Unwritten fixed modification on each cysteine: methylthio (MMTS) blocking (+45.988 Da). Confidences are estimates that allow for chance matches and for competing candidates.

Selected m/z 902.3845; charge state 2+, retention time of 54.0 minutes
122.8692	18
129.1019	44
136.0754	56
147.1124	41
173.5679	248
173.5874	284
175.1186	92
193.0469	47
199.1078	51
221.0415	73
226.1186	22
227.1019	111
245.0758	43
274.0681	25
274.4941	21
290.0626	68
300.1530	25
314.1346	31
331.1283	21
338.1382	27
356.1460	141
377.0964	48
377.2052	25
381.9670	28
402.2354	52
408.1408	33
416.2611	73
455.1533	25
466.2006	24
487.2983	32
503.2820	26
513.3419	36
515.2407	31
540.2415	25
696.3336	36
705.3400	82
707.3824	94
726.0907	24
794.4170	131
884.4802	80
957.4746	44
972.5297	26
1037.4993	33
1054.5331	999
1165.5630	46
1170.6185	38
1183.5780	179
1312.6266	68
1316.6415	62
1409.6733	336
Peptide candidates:
#1 CASSPEEPYSGYAGALR, probability 99%
PTMs: only the fixed ones
Molecular formula: C76H114N20O27S2
Precursor mass error: -3.3 ppm
Protein: Lactotransferrin (Ltf, P08071)
Taxon: Mus musculus
Measured neutral mass: 1802.754 Da
Residues whose order the peaks leave open: C1-A2, G11-Y12, G14-L16
Peak assignments:
136.08,Imm-Y
175.12,y1
193.05,a2
199.11,PE-CO internal
221.04,b2
227.10,PE internal
290.06,b3-H2O
314.13,SPE internal
356.15,PEE internal
377.10,b4-H2O
416.26,y4
487.30,y5
696.33,y13-H2O^2
705.34,y13^2
707.38,y7
794.42,y8
957.47,y9
1037.50,y10-NH3
1054.53,y10
1165.56,y11-H2O
1183.58,y11
1312.63,y12
1409.67,y13

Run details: The sample is from Mus musculus. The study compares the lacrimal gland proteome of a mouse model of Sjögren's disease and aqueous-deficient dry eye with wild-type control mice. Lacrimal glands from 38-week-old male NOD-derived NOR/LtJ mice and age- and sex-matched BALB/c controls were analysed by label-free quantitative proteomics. Lacrimal glands lysed in 8 M urea buffer, sonicated; 200 µg protein digested with trypsin/Lys-C on S-Trap; nanoLC (C18, 120 min gradient) on Orbitrap Fusion, DDA top-20 HCD, label-free quantitation. Recorded for this sample: material: lacrimal gland; strain: BALB/c; health: healthy control; time: 38 weeks of age; extract: urea lysate, S-Trap tryptic digest. Digestion: trypsin. Instrument: Orbitrap Fusion ETD, HCD.